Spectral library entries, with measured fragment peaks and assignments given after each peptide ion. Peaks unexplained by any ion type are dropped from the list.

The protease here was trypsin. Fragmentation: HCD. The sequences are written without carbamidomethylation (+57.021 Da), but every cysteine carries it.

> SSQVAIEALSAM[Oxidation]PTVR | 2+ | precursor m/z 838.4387
101.07 0.776 immonium Q
175.12 0.931 y1
285.12 0.208 b3-H2O
303.13 0.355 b3
402.20 0.219 b4
472.29 0.256 y4
473.24 0.624 b5
619.32 0.224 y5
713.39 1.000 y7-CH4SO
777.39 0.377 y7
826.48 0.326 y8-CH4SO
890.48 0.387 y8
897.52 0.753 y9-CH4SO
961.51 0.358 y9
1026.56 0.326 y10-CH4SO
1139.64 0.398 y11-CH4SO
1210.68 0.318 y12-CH4SO
Assignment confidence: very strong, 99%